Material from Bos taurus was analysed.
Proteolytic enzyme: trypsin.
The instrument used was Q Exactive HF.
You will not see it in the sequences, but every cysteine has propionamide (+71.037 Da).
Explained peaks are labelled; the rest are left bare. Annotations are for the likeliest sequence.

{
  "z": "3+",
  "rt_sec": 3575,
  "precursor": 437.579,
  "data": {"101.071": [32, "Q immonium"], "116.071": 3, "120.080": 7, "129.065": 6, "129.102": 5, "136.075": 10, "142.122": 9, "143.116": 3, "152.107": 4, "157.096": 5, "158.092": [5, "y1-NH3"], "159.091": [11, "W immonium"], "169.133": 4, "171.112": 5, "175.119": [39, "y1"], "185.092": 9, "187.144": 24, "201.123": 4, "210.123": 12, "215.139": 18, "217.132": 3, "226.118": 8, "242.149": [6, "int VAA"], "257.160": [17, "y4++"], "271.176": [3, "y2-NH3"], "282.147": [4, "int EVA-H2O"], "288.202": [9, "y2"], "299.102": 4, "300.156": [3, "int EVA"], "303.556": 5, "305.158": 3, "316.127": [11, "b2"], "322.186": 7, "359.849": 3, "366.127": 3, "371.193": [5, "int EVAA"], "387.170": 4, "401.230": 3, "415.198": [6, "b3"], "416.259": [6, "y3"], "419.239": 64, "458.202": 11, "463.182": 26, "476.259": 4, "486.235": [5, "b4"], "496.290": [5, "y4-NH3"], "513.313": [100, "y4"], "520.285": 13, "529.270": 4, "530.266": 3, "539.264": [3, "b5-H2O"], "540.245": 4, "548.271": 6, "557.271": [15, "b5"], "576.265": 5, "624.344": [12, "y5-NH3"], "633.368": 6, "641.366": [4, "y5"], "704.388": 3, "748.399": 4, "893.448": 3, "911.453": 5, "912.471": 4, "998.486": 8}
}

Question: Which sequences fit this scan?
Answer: {"WEVAALQPQLR": 0.99}

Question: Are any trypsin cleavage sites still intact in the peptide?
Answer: There are none.